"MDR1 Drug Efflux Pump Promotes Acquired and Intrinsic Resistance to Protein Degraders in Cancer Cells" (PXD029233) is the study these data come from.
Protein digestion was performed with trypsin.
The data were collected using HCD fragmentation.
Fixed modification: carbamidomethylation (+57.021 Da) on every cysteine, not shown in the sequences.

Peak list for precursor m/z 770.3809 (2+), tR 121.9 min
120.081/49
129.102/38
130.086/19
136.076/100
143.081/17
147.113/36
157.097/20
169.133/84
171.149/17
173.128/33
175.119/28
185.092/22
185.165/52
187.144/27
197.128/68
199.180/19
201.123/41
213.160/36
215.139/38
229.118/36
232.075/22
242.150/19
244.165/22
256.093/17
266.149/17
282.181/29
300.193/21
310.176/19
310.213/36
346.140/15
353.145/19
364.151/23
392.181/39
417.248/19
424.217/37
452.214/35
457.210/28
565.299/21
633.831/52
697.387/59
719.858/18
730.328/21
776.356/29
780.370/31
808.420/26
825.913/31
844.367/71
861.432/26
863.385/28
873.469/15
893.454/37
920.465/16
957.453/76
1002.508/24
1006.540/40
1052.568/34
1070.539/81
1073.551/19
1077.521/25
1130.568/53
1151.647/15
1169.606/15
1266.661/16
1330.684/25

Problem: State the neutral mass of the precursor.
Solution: Mass (neutral) 1538.747 Da, computed as (m/z − 1.00728) × 2.

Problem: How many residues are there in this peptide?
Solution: Residues: 13.

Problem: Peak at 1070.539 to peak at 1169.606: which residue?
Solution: The difference is 99.067, which corresponds to valine (V), residue mass 99.068.

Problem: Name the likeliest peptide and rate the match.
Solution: EGSPVLLNCLM(ox)YK
Match confidence: 99%
Other possibilities: none close

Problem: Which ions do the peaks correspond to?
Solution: 147.113 y1 | 310.176 y2 | 457.210 y3 | 730.328 y5 | 844.367 y6 | 957.453 y7 | 1070.539 y8 | 1169.606 y9 | 1266.661 y10 | 633.831 y10++ | 129.102 y1-H2O | 130.086 y1-NH3 | 780.370 y6-CH4SO | 893.454 y7-CH4SO | 1006.540 y8-CH4SO | 256.093 b3-H2O | 353.145 b4-H2O | 452.214 b5-H2O | 565.299 b6-H2O | 310.213 int(PVL) | 136.076 imm Y

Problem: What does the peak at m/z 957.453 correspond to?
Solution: That peak, m/z 957.453, is y7: the last 7 residues (LNCLMYK), charge 1+.

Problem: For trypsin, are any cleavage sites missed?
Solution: No, none.

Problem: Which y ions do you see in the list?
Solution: y1, y2, y3, y5, y6, y7, y8, y9 and y10.

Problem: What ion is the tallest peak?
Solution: mz=136.076; ion=imm Y; description=the immonium ion of tyrosine